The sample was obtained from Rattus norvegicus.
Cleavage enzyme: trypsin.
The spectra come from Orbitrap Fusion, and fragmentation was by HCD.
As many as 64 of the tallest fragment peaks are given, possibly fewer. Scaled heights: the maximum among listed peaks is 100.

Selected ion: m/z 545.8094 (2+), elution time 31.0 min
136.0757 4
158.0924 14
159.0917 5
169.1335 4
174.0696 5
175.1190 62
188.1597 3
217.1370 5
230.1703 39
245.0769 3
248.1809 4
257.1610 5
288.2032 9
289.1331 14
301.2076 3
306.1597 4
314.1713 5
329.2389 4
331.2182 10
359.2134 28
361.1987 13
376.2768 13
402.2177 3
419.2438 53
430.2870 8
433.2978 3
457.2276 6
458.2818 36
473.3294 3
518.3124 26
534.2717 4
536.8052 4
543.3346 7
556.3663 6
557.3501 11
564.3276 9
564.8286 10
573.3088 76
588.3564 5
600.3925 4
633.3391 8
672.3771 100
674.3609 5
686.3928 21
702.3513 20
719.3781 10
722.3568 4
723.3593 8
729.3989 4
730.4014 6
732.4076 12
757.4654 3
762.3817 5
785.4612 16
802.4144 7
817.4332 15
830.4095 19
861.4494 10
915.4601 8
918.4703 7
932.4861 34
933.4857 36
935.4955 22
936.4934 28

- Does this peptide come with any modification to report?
  Yes, the following: a TMT 6/10/11-plex tag on the N-terminus.

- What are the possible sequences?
  (tmt)-VEDIMVR - 99%

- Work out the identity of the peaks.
  175.1190 y1+, 518.3124 y4+, 633.3391 y5+, 762.3817 y6+, 329.2389 b1+, 458.2818 b2+, 573.3088 b3+, 686.3928 b4+, 817.4332 b5+, 158.0924 y1-NH3+, 257.1610 y2-NH3+, 430.2870 a2+, 536.8052 precursor-H2O++, 230.1703 whole tag